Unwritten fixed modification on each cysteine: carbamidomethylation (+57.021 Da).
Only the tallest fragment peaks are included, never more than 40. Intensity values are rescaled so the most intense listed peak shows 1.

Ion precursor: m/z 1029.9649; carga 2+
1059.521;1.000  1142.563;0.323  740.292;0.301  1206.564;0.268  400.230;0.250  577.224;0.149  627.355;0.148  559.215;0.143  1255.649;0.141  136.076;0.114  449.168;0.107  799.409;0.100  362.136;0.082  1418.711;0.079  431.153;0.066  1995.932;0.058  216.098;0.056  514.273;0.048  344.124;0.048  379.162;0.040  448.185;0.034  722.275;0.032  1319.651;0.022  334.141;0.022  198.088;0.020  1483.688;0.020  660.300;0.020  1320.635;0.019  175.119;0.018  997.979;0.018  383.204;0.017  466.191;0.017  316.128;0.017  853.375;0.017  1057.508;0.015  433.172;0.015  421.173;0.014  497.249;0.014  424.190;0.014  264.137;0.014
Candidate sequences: {"(-17.03)-QSYSQYIM(+15.99)PYGDLNPGAR": "99%"}
Monoisotopic mass: 2057.9153 Da | Intensity explained: 95% | Bonds covered: 11 of 17 | Observed mass: 2057.915 Da | Residues the ladder does not order: Q1-Y3, P9-Y10, G11-D12, P15-A17
Labelled peaks:
175.12 → y1+
400.23 → y4+
514.27 → y5+
627.36 → y6+
799.41 → y8+
1059.52 → y10+
1206.56 → y11+
1319.65 → y12+
362.14 → b3+
449.17 → b4+
577.22 → b5+
740.29 → b6+
853.38 → b7+
383.20 → y4-NH3+
497.25 → y5-NH3+
1142.56 → y11-CH4SO+
1255.65 → y12-CH4SO+
1418.71 → y13-CH4SO+
344.12 → b3-H2O+
431.15 → b4-H2O+
559.22 → b5-H2O+
722.28 → b6-H2O+
334.14 → a3+
421.17 → a4+
198.09 → internal-SQ-H2O
216.10 → internal-SQ
379.16 → internal-YSQ
424.19 → internal-YIM(+15.99)
433.17 → internal-PYGD
660.30 → internal-PYGDLN
136.08 → imm(Y)

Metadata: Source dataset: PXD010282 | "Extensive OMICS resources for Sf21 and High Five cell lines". The study covers Spodoptera frugiperda and Trichoplusia ni. The sample: strain: High Five; material: cells; extract: tryptic peptides, high pH reversed-phase prefractionated; method: MaxQuant Andromeda peak list, HCD FTMS. The enzyme used for digestion was trypsin. These are deconvoluted peaks, so an ion of higher charge, the precursor included, can appear at its 1+ m/z.